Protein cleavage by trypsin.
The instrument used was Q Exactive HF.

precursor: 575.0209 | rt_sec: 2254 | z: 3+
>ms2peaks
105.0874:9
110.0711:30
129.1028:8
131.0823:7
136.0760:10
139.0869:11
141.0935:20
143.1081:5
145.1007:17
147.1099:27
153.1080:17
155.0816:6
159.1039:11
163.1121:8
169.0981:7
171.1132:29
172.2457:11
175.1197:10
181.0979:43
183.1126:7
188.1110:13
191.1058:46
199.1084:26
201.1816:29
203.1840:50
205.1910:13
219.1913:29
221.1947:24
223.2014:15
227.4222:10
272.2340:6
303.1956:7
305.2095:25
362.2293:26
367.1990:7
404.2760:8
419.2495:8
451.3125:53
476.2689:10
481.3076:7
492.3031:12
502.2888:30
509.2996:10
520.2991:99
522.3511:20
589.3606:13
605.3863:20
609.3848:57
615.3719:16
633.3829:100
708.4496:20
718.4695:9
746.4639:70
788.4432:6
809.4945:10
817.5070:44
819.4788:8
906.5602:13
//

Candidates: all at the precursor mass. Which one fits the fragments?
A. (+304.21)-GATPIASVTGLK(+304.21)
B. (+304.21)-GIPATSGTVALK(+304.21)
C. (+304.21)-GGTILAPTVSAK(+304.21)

C; (+304.21)-GGTILAPTVSAK(+304.21). Matches among the b and y ions: 2 for A, 2 for B and 12 for C.

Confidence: very strong, 99%
What each peak is:
305.2095 tag ion
362.2293 b1
419.2495 b2
451.3125 y1
492.3031 a3
502.2888 b3-H2O
520.2991 b3
522.3511 y2
605.3863 a4
609.3848 y3
615.3719 b4-H2O
633.3829 b4
708.4496 y4
718.4695 a5
746.4639 b5
809.4945 y5
817.5070 b6
906.5602 y6